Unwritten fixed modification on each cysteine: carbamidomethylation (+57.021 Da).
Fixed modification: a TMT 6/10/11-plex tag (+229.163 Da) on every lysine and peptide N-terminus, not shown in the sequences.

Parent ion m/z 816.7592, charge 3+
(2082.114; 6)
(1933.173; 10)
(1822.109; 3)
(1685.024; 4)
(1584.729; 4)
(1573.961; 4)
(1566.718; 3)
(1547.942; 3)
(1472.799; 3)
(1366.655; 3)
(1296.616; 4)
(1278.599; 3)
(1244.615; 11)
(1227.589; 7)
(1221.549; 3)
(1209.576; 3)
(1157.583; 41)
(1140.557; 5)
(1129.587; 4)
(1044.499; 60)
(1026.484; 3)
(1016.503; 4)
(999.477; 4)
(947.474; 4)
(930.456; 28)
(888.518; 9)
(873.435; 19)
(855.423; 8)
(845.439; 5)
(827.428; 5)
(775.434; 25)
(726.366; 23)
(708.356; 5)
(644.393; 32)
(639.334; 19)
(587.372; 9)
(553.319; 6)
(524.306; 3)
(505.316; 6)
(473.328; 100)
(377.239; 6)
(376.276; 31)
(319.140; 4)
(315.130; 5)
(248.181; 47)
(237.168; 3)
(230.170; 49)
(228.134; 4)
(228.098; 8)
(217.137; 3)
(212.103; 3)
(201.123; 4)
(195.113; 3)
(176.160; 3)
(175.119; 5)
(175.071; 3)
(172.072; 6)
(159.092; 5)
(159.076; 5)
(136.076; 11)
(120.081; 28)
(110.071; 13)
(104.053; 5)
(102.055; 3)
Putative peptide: FFDSFGNLSSASAIMGNPK, probability 99%
Calculated mass: 2447.2561 Da
Error: -0.1 ppm
Bonds covered: 15 of 18
Measured neutral mass: 2447.256 Da
Order not shown by the fragments: S10-A13
Ions assigned:
immonium M	104.053
immonium F	120.081
internal SA	159.076
internal GN	172.072
internal SS	175.071
internal LS	201.123
internal NP	212.103
internal NL	228.134
intact tag	230.170
y2++	237.168
internal FGN	319.140
y1	376.276
b1	377.239
y2	473.328
b2	524.306
y3	587.372
b3	639.334
y4	644.393
b4-H2O	708.356
b4	726.366
y5	775.434
a5	845.439
b5-H2O	855.423
b5	873.435
y6	888.518
b6	930.456
a7	1016.503
b7-H2O	1026.484
b7	1044.499
a8	1129.587
b8-NH3	1140.557
b8	1157.583
b9-NH3	1227.589
b9	1244.615

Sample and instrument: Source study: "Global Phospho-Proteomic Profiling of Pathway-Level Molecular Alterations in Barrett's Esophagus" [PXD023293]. Origin (species): Homo sapiens. Recorded for this sample: material: esophageal biopsy; multiplexed: Barrett's esophagus, paired adjacent normal and non-Barrett's control biopsies. enzyme=trypsin. For these measurements the instrument was Q Exactive HF-X. The peak lists were processed by MaxQuant, which moves fragments of known charge to their 1+ m/z.